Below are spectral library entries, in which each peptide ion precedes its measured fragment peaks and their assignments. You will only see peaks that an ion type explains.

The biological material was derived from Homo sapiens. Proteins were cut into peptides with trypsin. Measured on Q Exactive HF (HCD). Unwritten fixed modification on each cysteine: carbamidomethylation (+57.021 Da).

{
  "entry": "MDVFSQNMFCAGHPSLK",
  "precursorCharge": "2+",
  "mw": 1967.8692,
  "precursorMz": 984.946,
  "MZ": [120.081,129.102,130.086,147.113,216.098,219.080,235.109,247.075,260.197,280.165,298.176,318.148,330.141,346.143,347.228,426.271,444.281,581.341,638.360,709.401,869.432,1016.502,1147.538,1261.581,1372.615,1389.636,1476.674,1623.739],
  "height": [26,14,9,17,11,11,8,100,15,7,8,10,8,71,14,11,91,11,23,17,29,39,24,32,11,11,30,9],
  "assignment": ["immonium F","y1-H2O+","y1-NH3+","y1+","int(SQ)","a2+","int(FS)","b2+","y2+","int(PSL-H2O)","int(PSL)","a3+","int(SQN)","b3+","y3+","y4-H2O+","y4+","y5+","y6+","y7+","y8+","y9+","y10+","y11+","y12-NH3+","y12+","y13+","y14+"]
}
ID confidence: 99%